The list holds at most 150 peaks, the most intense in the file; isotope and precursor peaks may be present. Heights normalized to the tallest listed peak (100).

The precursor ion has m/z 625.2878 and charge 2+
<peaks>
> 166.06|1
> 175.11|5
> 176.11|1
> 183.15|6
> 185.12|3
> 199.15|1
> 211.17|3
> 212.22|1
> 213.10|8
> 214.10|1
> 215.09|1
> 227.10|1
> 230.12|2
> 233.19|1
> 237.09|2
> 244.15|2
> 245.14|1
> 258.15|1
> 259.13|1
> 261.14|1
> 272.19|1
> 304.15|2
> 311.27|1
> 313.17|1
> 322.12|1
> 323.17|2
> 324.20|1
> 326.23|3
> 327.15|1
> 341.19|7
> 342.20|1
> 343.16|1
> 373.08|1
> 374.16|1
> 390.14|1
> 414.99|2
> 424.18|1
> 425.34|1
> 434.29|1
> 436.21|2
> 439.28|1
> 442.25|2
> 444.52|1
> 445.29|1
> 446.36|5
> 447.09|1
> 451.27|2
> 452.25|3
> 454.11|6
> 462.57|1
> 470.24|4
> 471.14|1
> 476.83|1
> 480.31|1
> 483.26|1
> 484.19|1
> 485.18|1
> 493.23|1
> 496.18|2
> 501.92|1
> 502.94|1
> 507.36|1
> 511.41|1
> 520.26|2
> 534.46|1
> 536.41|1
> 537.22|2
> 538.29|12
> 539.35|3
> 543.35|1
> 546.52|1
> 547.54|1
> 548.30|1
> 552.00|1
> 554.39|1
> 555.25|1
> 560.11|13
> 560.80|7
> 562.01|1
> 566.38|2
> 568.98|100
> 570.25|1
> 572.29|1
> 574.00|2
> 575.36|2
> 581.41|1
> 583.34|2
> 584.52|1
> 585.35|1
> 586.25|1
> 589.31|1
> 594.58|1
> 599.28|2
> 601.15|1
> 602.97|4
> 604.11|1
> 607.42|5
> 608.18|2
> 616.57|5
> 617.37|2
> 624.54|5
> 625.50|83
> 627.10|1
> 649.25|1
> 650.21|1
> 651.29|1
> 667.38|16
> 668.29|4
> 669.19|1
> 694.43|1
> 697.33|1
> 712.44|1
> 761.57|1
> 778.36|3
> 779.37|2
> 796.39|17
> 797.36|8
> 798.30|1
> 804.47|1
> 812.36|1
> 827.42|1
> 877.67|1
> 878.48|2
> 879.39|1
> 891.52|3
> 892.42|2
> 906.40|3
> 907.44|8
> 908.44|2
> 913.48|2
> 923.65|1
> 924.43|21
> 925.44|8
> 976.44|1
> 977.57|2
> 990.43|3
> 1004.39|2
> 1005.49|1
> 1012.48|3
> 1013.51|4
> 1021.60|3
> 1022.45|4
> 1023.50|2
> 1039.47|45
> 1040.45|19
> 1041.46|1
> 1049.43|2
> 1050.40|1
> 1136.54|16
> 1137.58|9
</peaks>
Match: LPDQEESFER (near certain, 99%)
Modifications: none
Theoretical neutral mass: 1248.5622 Da
Share of listed intensity explained: 52%
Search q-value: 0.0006
Precursor neutral mass: 1248.561 Da
Order not fixed by the main ion series: S7-E9
Matched peaks: y1+ at 175.11; y4+ at 538.29; y5+ at 667.38; y6+ at 796.39; y7+ at 924.43; y8+ at 1039.47; y9+ at 1136.54; y9++ at 568.98; b2+ at 211.17; b3+ at 326.23; b5+ at 583.34; y6-H2O+ at 778.36; y7-H2O+ at 906.40; y7-NH3+ at 907.44; y8-H2O+ at 1021.60; y8-NH3+ at 1022.45; a2+ at 183.15; y4+ isotope at 539.35; y5+ isotope at 668.29; y6+ isotope at 797.36; y7-NH3+ isotope at 908.44; y7+ isotope at 925.44; y8-NH3+ isotope at 1023.50; y8+ isotope at 1040.45; y9+ isotope at 1137.58

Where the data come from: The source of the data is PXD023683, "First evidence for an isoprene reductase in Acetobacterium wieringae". Recorded for this sample: organism: enrichment culture (Acetobacterium wieringae and Comamonas sp.); material: cells; medium: H2/bicarbonate minimal medium; treatment: isoprene; time: 10 days. Proteins were digested with trypsin. Peptides were fragmented with HCD and the spectra were recorded on Orbitrap Fusion Lumos. MS2 resolution: low (0.5 m/z tolerance).